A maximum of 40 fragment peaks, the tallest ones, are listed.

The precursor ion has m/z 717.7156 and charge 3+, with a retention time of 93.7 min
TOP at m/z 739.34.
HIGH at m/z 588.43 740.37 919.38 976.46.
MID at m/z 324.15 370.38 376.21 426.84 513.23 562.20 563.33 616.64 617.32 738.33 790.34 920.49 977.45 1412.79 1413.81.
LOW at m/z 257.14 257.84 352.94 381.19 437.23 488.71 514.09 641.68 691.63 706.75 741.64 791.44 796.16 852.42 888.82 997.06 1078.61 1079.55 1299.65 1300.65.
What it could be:
  (+229.16)-GFGAPMEGPPEIPEHK(+229.16) 99%
Modifications: a TMT 6/10/11-plex tag on the N-terminus and a TMT 6/10/11-plex tag on K16; Monoisotopic mass: 2150.1236 Da; Matched intensity: 84%; Cleavages seen: 9 of 15; Protein's organism: Paratrimastix pyriformis; Precursor neutral mass: 2150.125 Da; Order not shown by the fragments: G1-A4, P5-M6, P10-E11, P13-E14
Explained peaks:
- y4, 739.34
- b8, 976.46
- y8^2+, 588.43
- y4 M+1, 740.37
- b7, 919.38
- b4, 562.20
- y4^2+, 370.38
- b8 M+1, 977.45
- b7 M+1, 920.49
- y9^2+, 617.32
- y2, 513.23
- y5^2+, 426.84
- b4 M+1, 563.33
- y1, 376.21
- b6, 790.34
- b12, 1412.79
- y11-NH3^2+ or y11-H2O^2+, 738.33
- y7, 1078.61
- b11, 1299.65
- y2^2+, 257.14
- y2 M+1, 514.09
- b6 M+1, 791.44
- y5, 852.42
- b8^2+, 488.71
- b12^2+, 706.75
- y7 M+1, 1079.55

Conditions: The sample originates from Paratrimastix pyriformis. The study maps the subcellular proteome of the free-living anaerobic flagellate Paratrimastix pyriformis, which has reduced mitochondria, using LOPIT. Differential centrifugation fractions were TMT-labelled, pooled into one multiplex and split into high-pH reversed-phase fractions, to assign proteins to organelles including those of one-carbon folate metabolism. Sample details: material: cells; tmt channels: differential centrifugation subcellular fractions (LOPIT). Digestion was done with trypsin. Acquisition: CID on Orbitrap Fusion. Fragments were measured at unit resolution, so match them within 0.5 m/z.